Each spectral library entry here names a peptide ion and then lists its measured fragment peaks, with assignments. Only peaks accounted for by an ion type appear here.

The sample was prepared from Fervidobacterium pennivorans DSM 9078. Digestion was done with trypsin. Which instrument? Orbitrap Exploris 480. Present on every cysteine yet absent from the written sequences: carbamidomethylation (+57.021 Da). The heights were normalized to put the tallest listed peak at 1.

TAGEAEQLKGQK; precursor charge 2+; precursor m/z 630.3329
* 129.102   1.00 = y1-18
* 130.087   0.04 = y1-17
* 145.097   0.35 = a2
* 147.113   0.09 = y1
* 159.076   0.03 = internal-GE-28
* 173.092   0.22 = b2
* 187.071   0.08 = internal-GE
* 201.087   0.04 = internal-EA
* 230.113   0.10 = b3
* 258.109   0.09 = internal-EQ
* 329.145   0.05 = internal-AEQ
* 332.194   0.09 = y3
* 359.156   0.04 = b4
* 451.258   0.04 = y8^2+
* 460.287   0.07 = y4
* 544.290   0.12 = y10^2+
* 573.374   0.05 = y5
* 579.806   0.05 = y11^2+
* 621.326   0.03 = prec-18^2+
* 684.401   0.04 = y6-17
* 701.430   0.07 = y6
* 830.470   0.12 = y7
* 884.481   0.03 = y8-17
* 901.510   0.18 = y8
* 1030.552   0.04 = y9
* 1070.550   0.03 = y10-17
* 1087.573   0.20 = y10
Assignment confidence: high, 99%

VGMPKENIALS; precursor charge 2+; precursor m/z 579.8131
* 129.102   1.00 = a2
* 157.097   0.18 = b2
* 201.123   0.23 = y2-18
* 219.133   0.42 = y2
* 288.139   0.13 = b3
* 582.325   0.29 = internal-PKENI
* 653.360   0.78 = internal-PKENIA
* 756.370   0.70 = b7
* 869.454   0.61 = b8
* 871.482   0.21 = y8
* 940.493   0.67 = b9
Assignment confidence: high, 99%

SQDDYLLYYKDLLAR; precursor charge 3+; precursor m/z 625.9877
* 136.075   1.00 = immonium Y
* 175.118   0.17 = y1
* 199.071   0.11 = b2-17
* 216.097   0.31 = b2
* 227.173   0.06 = internal-LL
* 249.159   0.09 = internal-YL-28
* 277.154   0.08 = internal-YL
* 279.096   0.08 = internal-DY
* 359.238   0.08 = y3
* 392.181   0.08 = internal-DYL
* 394.123   0.36 = internal-DDY
* 439.760   0.06 = y7^2+
* 472.323   0.17 = y4
* 507.209   0.14 = internal-DDYL
* 521.287   0.12 = y8^2+
* 577.833   0.16 = y9^2+
* 587.349   0.23 = y5
* 634.373   0.08 = y10^2+
* 715.441   0.27 = y6
* 715.899   0.08 = y11^2+
* 830.925   0.13 = y13^2+
* 878.509   0.45 = y7
* 886.443   0.08 = y14-17^2+
* 1041.570   0.70 = y8
* 1154.658   0.35 = y9
* 1267.735   0.10 = y10
Assignment confidence: high, 99%

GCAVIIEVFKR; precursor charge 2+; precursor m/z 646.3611
* 120.081   0.13 = immonium F
* 175.119   0.21 = y1
* 185.165   0.19 = internal-VI-28
* 190.064   0.07 = a2
* 213.160   0.08 = internal-VI
* 218.059   0.34 = b2
* 289.096   0.82 = b3
* 360.169   0.12 = a4
* 388.165   0.25 = b4
* 501.251   0.06 = b5
* 549.352   0.16 = y4
* 678.393   0.33 = y5
* 791.476   0.79 = y6
* 904.562   1.00 = y7
* 1003.629   0.35 = y8
* 1074.666   0.34 = y9
Assignment confidence: high, 99%

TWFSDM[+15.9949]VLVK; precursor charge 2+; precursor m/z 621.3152
* 120.081   0.33 = immonium F
* 129.102   0.18 = y1-18
* 130.086   0.06 = y1-17
* 147.113   0.13 = y1
* 159.091   0.19 = immonium W
* 229.154   0.05 = y2-17
* 246.180   0.05 = y2
* 260.139   1.00 = a2
* 288.134   0.54 = b2
* 359.264   0.10 = y3
* 449.169   0.07 = internal-SDM[+15.9949]V
* 720.391   0.08 = y6
* 743.430   0.15 = y7-64
* 807.426   0.20 = y7
* 890.495   0.40 = y8-64
* 954.495   0.47 = y8
Assignment confidence: high, 99%